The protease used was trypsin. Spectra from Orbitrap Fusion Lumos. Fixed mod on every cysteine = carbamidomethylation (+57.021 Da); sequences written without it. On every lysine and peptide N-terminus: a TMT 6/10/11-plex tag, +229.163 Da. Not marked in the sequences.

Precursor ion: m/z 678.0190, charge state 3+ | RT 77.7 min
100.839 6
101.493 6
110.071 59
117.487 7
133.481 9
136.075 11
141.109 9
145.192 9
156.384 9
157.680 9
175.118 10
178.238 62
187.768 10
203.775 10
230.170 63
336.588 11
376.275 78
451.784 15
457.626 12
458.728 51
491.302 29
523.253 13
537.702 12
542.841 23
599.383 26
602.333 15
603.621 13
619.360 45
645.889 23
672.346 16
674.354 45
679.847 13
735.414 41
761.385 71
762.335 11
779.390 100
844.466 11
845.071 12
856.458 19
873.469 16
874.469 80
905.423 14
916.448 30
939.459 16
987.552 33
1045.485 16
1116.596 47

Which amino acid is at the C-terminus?
K, lysine.

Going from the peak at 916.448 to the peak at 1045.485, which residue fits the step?
Gap: 129.037 | Match: glutamate (E) | Residue mass: 129.043

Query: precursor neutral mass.
It comes to 2031.035 Da, via (m/z − 1.00728) × 3.

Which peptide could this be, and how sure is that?
DITDSLIEHCQDK - firm

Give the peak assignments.
m/z 110.07: imm H
m/z 230.17: intact tag
m/z 376.28: y1
m/z 458.73: y5^2+
m/z 491.30: y2
m/z 523.25: y6^2+
m/z 602.33: y3-NH3
m/z 619.36: y3
m/z 672.35: precursor-NH3^3+
m/z 674.35: b4
m/z 679.85: y9^2+
m/z 761.39: b5
m/z 779.39: y4
m/z 856.46: b6-H2O
m/z 874.47: b6
m/z 916.45: y5
m/z 987.55: b7
m/z 1045.49: y6
m/z 1116.60: b8

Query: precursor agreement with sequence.
Calc. m/z 678.0189, error +0.2 ppm.

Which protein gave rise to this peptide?
Cytochrome P450 1A1 (CYP1A1, Q5KQT7), residues 285 to 297.

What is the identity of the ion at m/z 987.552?
You are looking at b7 at m/z 987.552, which corresponds to the first 7 residues (DITDSLI), charge 1+.